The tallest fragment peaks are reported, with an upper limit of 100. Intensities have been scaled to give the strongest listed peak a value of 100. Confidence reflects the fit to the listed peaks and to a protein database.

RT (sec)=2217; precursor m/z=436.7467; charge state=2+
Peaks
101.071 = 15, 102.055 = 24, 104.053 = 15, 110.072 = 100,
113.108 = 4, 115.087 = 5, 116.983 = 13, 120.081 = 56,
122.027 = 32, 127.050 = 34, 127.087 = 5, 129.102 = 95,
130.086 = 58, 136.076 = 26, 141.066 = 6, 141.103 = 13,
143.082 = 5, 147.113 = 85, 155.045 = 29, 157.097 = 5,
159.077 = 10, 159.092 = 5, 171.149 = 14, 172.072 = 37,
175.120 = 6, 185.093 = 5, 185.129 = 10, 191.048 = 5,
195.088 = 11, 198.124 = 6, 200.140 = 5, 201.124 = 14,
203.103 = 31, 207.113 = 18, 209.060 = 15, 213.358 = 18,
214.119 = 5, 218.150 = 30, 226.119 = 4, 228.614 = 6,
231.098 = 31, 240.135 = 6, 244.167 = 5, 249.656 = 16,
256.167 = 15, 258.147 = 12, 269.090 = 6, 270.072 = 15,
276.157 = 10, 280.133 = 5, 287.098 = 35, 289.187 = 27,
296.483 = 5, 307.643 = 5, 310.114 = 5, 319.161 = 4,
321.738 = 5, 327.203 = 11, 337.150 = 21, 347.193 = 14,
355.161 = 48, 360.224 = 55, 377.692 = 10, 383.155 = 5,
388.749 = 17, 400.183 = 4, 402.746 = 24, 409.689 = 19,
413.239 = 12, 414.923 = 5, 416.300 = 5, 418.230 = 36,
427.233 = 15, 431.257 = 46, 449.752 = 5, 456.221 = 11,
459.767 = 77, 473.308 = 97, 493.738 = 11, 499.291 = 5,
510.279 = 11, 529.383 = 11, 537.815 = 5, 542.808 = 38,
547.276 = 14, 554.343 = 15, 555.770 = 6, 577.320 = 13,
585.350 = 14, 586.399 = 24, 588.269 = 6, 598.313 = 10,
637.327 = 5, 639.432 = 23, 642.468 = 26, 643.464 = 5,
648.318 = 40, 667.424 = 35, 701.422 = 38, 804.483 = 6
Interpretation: GNDIIAAAK
Probability: 0.99
Modified residues: none
Chemical formula: C37H65N11O13
Theoretical neutral mass: 871.4763 Da
Intensity explained: 34%
Cleavages seen: 7 of 8
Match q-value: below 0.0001
Protein match: Vinculin (Vcl, Q64727)
Position in protein: 916-924
Matched peaks: y(1)-18 = 129.10, y(1)-17 = 130.09, y(1) = 147.11, b(2)-17 = 155.05, b(2) = 172.07, y(2)-18 = 200.14, y(2)-17 = 201.12, int. AAA = 214.12, y(2) = 218.15, int. IAA = 256.17, b(3)-18 = 269.09, b(3)-17 = 270.07, b(3) = 287.10, y(3) = 289.19, int. IAAA = 327.20, y(4) = 360.22, b(4)-17 = 383.16, b(4) = 400.18, int. DIIA = 413.24, y(5) = 473.31, b(7)-18 = 637.33, y(7) = 701.42

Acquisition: The analysed material came from Mus musculus. The sample: strain: C57BL/10J; extract: SDS lysate, MED FASP LysC and trypsin digest. Digestion: trypsin. Peptides were fragmented with HCD and the spectra were recorded on Q Exactive HF.